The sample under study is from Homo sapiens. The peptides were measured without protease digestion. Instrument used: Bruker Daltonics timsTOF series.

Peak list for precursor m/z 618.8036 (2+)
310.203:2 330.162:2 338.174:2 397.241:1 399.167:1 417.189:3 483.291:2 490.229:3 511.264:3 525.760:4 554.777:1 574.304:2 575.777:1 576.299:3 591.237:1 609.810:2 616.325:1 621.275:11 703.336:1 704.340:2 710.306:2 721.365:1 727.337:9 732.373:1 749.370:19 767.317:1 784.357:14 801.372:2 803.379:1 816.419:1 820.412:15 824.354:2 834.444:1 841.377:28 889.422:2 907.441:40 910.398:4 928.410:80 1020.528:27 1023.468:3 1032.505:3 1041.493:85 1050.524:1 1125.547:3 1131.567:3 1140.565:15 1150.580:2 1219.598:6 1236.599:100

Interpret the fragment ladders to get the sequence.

The precursor sits at m/z 618.8036 with charge 2+, so the neutral mass is 1235.593 Da.

For the y series, read from the C-terminus and start from water plus a proton (19.018):
y? 490.229: +471.211 = an open gap
y? 621.275: +131.046 = M
y? 749.370: +128.095 = K
y? 820.412: +71.042 = A
y? 907.441: +87.029 = S
y? 1020.528: +113.087 = L/I
From the last y ion to the whole peptide (MH+): 216.07 = a mass that would fit D + T, or E + S

In the b series, reading runs from the N-terminus and begins at a proton (1.007):
b? 330.162: +329.155 = an open gap
b? 417.189: +87.027 = S
b? 616.325: +199.136 = a mass that would fit A + K
b? 1032.505: +416.180 = an open gap
Gap from the last b ion to MH+ - H2O: 186.08 = W

Joining the ladders at b 1032.505 and y 490.229: 285.13 = a mass that would fit E + R

These singly charged ions give only part of the sequence: [gap 216.07]LSAKM[gap 285.13]W. Leu and Ile weigh the same, so both are written L.

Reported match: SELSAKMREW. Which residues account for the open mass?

SE weighs 216.075, for the gap of 216.07.
RE weighs 285.144, for the gap of 285.13.
Calculated mass 1235.597 Da; observed 1235.593 Da.

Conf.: 0.99
Explained peaks: 490.23 = y3 +REW, 621.28 = y4 +M, 749.37 = y5 +K, 820.41 = y6 +A, 907.44 = y7 +S, 1020.53 = y8 +L, 330.16 = b3 +SEL, 417.19 = b4 +S, 616.33 = b6 +AK, 1032.51 = b9 +MRE, 803.38 = y6-NH3, 889.42 = y7-H2O, 1131.57 = y9-H2O, 1236.60 = parent